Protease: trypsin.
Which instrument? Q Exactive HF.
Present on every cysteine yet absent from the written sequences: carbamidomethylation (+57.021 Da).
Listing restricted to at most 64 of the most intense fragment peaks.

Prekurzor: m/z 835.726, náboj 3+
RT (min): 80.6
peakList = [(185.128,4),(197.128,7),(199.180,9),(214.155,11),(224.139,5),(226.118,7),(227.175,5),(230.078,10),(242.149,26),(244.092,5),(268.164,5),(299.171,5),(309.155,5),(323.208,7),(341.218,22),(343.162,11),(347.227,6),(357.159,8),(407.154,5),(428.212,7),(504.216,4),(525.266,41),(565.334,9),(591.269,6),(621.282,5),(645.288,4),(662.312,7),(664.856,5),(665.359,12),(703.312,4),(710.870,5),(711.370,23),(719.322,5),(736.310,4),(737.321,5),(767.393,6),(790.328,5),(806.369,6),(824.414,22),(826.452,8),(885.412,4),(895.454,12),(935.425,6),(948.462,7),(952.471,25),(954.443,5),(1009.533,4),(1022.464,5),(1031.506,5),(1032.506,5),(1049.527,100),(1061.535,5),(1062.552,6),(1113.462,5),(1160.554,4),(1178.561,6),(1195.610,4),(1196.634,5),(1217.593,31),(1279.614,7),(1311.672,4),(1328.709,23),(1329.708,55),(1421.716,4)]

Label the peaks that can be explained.
b2 at 185.13, int(PGA) at 226.12, int(NE) at 244.09, b3 at 299.17, y3 at 347.23, int(NEY) at 407.15, b4 at 428.21, y11++ at 525.27, y5 at 565.33, b5 at 591.27, b6-NH3 at 645.29, b6 at 662.31, y7 at 767.39, b8 at 806.37, y8 at 824.41, y17-NH3++ at 885.41, y9 at 895.45, b9-H2O at 935.43, y10 at 952.47, y11-H2O at 1031.51, y11-NH3 at 1032.51, y11 at 1049.53, b10 at 1113.46, y12-H2O at 1160.55, y12 at 1178.56, y13 at 1279.61

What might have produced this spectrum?
LANEYAGSFCLTEPGAGSDAFSLK (secure, 99%)

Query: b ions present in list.
b2, b3, b4, b5, b6, b8 and b10.